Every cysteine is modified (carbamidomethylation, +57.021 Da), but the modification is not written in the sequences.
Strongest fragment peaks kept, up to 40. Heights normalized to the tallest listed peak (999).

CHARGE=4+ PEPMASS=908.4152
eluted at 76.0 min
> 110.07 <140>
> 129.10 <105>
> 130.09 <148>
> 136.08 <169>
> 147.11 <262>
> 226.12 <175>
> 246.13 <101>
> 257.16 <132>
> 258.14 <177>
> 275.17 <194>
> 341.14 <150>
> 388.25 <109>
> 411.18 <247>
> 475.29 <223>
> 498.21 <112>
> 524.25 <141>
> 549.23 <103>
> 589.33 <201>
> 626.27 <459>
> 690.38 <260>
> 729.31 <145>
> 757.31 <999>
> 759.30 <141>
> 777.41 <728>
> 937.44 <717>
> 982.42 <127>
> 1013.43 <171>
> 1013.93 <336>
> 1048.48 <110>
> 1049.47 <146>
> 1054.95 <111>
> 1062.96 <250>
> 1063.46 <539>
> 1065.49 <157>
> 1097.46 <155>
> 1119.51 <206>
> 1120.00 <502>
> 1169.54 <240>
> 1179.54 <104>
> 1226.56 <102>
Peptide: CIHSGAMPQN[Deamidated]YQDSLGHEVIVNNQCSTNSLQK
Certainty: strong
Runners-up: CIHSGAMPQ[Deamidated]NYQDSLGHEVIVNNQCSTNSLQK [very weak]
The peaks do not settle the modification site.
Modified residues: deamidation on N10 | Molecular formula: C149H236N46O54S3 | Theoretical neutral mass: 3629.6297 Da | Explained intensity: 93% | Cleavages seen: 20 of 31 | Neutral mass: 3629.632 Da | Stretches of unproven order: C1-H3, G5-A6, P8-Q9, Y11-E18
Fragment matches (top candidate): b7+ (757.31), y7+ (777.41), y8+ (937.44), b19++ (1063.46), b20++ (1120.00), b6+ (626.27), b18++ (1013.93), y1+ (147.11), y6+ (690.38), b3+ (411.18), b21++ (1169.54), y4+ (475.29), b30+++ (1119.51), y5+ (589.33), y2+ (275.17), y2-NH3+ (258.14), PQ internal (226.12), imm Y (136.08), y9+ (1065.49), b10+ (1097.46), PQN[Deamidated] internal (341.14), y1-NH3+ (130.09), a7+ (729.31), y9-H2O++ (524.25), imm H (110.07), y2-H2O+ (257.16), b9+ (982.42), b4+ (498.21), b19-NH3++ (1054.95), y9-NH3+ (1048.48), y3+ (388.25), y1-H2O+ (129.10), y10+ (1179.54), b10++ (549.23), b22++ (1226.56), a2+ (246.13)

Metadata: Origin (species): Homo sapiens. Conditions of this sample: material: ejaculated spermatozoa. Digested with trypsin. Fragmentation: HCD.